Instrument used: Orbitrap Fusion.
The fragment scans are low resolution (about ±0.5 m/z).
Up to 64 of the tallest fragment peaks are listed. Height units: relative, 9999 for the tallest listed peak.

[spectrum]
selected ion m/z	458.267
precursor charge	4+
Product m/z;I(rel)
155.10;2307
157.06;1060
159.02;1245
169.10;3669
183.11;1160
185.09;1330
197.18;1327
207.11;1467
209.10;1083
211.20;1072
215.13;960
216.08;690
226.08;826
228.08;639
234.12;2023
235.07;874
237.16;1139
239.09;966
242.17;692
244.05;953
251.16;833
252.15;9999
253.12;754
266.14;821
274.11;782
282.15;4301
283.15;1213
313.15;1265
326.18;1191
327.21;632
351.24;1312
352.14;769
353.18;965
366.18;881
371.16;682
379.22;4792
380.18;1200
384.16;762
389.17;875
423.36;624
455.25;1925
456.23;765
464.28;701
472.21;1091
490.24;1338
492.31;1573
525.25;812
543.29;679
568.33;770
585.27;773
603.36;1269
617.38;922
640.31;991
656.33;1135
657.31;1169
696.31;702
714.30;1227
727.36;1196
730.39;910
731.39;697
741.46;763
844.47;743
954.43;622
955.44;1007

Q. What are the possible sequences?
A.
1. PALPLDQLQITHK[Label:13C(6)15N(2)]DPK[Label:13C(6)15N(2)] (0.99)

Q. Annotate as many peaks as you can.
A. {"155.10": "y1", "169.10": "b2", "234.12": "y2-H2O", "252.15": "y2", "282.15": "b3", "351.24": "a4", "366.18": "y9+++", "371.16": "y6++", "379.22": "b4", "380.18": "b4 isotope", "464.28": "a5", "492.31": "b5", "640.31": "y5", "741.46": "y6"}

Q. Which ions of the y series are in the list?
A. y1, y2, y5, y6 and y9.

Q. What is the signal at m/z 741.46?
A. At m/z 741.46 the ion is y6, which denotes the last 6 residues (THKDPK), charge 1+.